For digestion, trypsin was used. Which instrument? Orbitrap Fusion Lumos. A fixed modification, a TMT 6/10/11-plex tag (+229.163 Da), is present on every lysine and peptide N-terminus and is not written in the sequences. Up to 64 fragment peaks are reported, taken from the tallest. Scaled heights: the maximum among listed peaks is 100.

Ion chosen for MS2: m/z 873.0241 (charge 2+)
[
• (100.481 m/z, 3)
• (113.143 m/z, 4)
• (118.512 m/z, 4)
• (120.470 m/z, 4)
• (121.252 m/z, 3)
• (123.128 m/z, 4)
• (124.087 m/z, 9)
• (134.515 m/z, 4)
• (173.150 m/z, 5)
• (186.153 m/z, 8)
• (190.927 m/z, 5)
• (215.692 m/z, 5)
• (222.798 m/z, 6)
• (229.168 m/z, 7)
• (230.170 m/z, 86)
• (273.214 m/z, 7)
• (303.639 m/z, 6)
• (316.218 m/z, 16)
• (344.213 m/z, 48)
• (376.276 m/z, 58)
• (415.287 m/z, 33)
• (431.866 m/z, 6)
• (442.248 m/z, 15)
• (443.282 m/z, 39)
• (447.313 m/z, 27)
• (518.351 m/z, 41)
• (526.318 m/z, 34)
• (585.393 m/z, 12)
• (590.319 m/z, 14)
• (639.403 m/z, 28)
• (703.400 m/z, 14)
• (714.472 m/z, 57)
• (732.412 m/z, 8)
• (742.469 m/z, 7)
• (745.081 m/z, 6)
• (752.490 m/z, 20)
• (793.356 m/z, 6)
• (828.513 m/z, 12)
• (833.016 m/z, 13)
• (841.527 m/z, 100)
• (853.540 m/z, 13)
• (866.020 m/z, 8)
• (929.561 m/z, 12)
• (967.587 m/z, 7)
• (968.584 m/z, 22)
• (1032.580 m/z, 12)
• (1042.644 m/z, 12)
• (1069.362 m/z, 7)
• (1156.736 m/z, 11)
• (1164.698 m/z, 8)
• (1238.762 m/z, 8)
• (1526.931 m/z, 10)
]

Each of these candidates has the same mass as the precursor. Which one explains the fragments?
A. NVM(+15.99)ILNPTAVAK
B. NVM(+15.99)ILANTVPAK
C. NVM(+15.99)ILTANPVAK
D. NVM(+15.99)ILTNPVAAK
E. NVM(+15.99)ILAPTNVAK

Answer: D, NVM(+15.99)ILTNPVAAK. The counts of b and y ions that match are 8 for A, 8 for B, 9 for C, 11 for D and 8 for E.

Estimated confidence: confident, 99%
Fragment ions: [(230.170, "whole tag"), (376.276, "y1"), (714.472, "y5"), (344.213, "b1"), (518.351, "y3"), (443.282, "b2"), (526.318, "b3-CH4SO"), (415.287, "a2"), (639.403, "b4-CH4SO"), (447.313, "y2"), (752.490, "b5-CH4SO"), (316.218, "a1"), (703.400, "b4"), (590.319, "b3"), (853.540, "b6-CH4SO"), (1042.644, "y8"), (828.513, "y6"), (929.561, "y7"), (1238.762, "y10-CH4SO")]